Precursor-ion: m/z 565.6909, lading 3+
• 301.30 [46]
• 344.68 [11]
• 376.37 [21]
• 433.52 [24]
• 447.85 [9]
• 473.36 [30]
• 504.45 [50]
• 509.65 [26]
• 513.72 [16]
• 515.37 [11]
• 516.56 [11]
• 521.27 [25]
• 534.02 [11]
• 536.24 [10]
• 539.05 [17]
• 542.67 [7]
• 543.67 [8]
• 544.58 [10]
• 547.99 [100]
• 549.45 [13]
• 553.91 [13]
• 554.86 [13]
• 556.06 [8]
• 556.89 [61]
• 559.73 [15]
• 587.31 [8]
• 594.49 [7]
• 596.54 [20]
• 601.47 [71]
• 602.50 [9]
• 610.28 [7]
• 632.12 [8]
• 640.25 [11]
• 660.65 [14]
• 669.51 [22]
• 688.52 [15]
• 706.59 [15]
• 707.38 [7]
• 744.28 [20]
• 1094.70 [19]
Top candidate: (tmt)-QVVLPQLSPAGK(tmt) (99%)
Modifications: a TMT 6/10/11-plex tag on the N-terminus and a TMT 6/10/11-plex tag on K12; Chemical formula: C72[13C]8H137N17[15N]2O20; Backbone bonds with an ion: 7 of 11; From protein: Small ribosomal subunit protein mS27 (MRPS27, Q92552); Residues: 15-26; Observed mass: 1694.051 Da
Fragment assignments: 547.99 b8^2+; 601.47 y4; 504.45 y3; 301.30 y4^2+; 433.52 y2; 669.51 b4 or y11^2+; 376.37 y1; 596.54 b9^2+; 1094.70 b8; 539.05 b8-H2O^2+; 513.72 y8^2+; 559.73 parent-H2O^3+; 688.52 y5; 660.65 b11^2+ or y11-H2O^2+; 447.85 b6^2+; 602.50 y4 isotope; 632.12 b10^2+; 587.31 b9-H2O^2+

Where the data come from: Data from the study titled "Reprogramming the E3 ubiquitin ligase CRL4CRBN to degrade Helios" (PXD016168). Taxonomy: Homo sapiens. Recorded for this sample: run type: fraction series; strain: Jurkat; material: cells; health: T-cell acute lymphoblastic leukemia cell line; time: 4 hours; tmt channels: vehicle (DMSO) x3, ALV1 1 µM, ALV2 1 µM; fraction: 17. Proteins were subjected to digestion with trypsin. Mass spectrometer Orbitrap Fusion Lumos, fragmentation CID. The fragment scans are low resolution (about ±0.5 m/z).